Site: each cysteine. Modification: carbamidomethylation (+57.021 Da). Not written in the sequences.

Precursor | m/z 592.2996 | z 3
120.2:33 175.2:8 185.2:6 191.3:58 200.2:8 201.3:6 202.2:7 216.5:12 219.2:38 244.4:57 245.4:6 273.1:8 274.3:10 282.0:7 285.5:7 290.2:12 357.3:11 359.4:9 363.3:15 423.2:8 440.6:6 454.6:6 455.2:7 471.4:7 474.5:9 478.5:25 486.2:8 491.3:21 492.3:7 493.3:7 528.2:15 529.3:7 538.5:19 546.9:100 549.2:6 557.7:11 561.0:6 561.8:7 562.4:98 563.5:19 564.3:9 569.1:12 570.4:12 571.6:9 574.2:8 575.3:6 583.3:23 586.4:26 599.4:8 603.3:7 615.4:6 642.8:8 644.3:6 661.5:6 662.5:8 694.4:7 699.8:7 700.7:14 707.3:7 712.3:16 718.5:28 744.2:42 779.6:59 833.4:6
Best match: GWLK(carb)SNVNDGVAQSTR [high, 85%]
PTMs: carbamylation on K4 | Theoretical neutral mass: 1773.8758 Da | Precursor error: +0.7 ppm | Intensity explained: 32% | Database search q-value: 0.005 | Organism: Mus musculus
Fragment matches: y1 175.2, b2 244.4, b3 357.3, y3 363.3, y9 2+ 474.5, y4 491.3, y4 M+1 492.3, b4 528.2, b10 2+ 557.7, y5 562.4, y5 M+1 563.5, prec-H2O 3+ 586.4, b5 615.4, y6 661.5, y7 718.5, y8 833.4

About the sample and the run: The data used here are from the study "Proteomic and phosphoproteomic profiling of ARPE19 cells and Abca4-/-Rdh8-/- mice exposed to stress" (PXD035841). Species listed for the study: Homo sapiens and Mus musculus. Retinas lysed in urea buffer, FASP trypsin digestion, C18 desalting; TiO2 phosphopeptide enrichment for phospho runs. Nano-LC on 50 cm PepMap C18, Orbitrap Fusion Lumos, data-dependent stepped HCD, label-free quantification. The sample: genotype: Abca4-/-Rdh8-/- double knockout; material: retina. Digestion was done with trypsin. The measurements used Orbitrap Fusion Lumos as the mass spectrometer and HCD for fragmentation. Fragment m/z values are accurate only to about 0.5.